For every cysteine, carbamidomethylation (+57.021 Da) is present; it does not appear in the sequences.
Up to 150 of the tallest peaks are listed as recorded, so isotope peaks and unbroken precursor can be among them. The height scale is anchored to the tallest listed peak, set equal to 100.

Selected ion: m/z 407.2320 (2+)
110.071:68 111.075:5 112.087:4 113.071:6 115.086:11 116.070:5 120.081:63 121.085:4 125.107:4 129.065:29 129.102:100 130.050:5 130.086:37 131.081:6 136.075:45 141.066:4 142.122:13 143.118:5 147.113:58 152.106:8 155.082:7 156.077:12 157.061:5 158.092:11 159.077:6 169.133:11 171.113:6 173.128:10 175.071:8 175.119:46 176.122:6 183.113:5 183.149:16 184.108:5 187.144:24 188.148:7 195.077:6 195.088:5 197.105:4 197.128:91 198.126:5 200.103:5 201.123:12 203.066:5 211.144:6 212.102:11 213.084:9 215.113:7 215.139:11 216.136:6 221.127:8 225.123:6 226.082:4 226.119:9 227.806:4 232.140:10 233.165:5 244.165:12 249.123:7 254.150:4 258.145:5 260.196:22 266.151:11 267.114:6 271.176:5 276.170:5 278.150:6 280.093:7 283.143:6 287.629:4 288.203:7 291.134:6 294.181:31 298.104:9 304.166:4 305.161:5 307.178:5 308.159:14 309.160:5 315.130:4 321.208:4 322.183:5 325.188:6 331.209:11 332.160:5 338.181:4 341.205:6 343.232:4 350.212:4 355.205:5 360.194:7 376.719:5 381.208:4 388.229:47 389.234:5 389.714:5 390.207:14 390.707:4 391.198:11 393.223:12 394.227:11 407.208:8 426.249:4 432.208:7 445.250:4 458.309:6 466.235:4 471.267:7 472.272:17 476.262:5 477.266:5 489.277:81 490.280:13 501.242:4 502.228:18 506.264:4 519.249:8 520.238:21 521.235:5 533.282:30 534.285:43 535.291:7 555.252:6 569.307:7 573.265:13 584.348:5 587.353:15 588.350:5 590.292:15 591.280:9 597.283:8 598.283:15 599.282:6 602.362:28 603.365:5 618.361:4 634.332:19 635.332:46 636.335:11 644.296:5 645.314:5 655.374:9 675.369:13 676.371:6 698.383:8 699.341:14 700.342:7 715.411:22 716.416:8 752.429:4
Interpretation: NPLTGVGR
Certainty: 99%
Other contenders: none close
Mods: none; Monoisotopic mass: 812.4505 Da; Intensity explained: 19%; Bond coverage: 7 of 7; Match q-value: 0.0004; Source protein: RNA-binding protein 34 (Rbm34, Q8C5L7); Residues whose order the peaks leave open: none
What each peak is: 112.087 imm(R-NH3), 158.092 y1-NH3, 175.119 y1, 176.122 y1 isotope, 184.108 a2, 195.077 b2-NH3, 212.102 b2, 215.113 y2-NH3, 232.140 y2, 307.178 b3-H2O, 308.159 b3-NH3, 309.160 b3-NH3 isotope, 325.188 b3, 331.209 y3, 341.205 y7-H2O++, 350.212 y7++, 388.229 y4, 389.234 y4 isotope, 471.267 y5-H2O, 489.277 y5, 490.280 y5 isotope, 584.348 y6-H2O, 602.362 y6, 603.365 y6 isotope

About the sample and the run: The sample was prepared from Mus musculus. The digesting enzyme was trypsin. Instrument: Orbitrap Exploris 480, HCD.